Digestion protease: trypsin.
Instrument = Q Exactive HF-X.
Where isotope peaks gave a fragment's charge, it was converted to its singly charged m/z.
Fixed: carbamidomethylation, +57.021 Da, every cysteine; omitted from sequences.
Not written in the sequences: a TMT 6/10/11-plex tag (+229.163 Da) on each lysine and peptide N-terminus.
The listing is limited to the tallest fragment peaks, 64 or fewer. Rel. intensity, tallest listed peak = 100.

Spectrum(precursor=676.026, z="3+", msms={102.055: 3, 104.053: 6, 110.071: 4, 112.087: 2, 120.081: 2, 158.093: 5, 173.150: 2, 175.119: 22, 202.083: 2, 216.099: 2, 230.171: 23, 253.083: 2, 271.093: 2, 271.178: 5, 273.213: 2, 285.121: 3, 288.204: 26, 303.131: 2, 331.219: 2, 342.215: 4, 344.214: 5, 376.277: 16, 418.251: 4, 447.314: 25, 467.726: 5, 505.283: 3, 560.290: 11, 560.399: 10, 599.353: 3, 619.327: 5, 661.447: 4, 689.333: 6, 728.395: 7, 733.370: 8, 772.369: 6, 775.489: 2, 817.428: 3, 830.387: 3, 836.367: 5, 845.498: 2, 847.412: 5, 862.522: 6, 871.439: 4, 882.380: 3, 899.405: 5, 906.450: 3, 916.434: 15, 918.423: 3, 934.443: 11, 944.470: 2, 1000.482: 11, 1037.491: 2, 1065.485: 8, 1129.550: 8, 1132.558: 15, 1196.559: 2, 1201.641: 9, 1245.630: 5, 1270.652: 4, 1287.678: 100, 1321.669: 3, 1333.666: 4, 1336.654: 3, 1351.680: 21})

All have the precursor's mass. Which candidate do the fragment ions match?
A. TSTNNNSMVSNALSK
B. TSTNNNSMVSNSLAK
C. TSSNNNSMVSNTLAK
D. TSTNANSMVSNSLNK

TSSNNNSMVSNTLAK, labeled C. Count of matched b and y ions: 3 for A, 5 for B, 14 for C and 4 for D.

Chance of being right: 99%
Ion assignments:
104.05,M immonium
230.17,intact tag
285.12,int(SNT-H2O)
303.13,int(SNT)
331.22,b1
376.28,y1
418.25,b2
447.31,y2
505.28,b3
560.40,y3
619.33,b4
661.45,y4
733.37,b5
775.49,y5
830.39,b6-NH3
845.50,y6-NH3
847.41,b6
862.52,y6
906.45,a7
916.43,b7-H2O
934.44,b7
1037.49,a8
1065.49,b8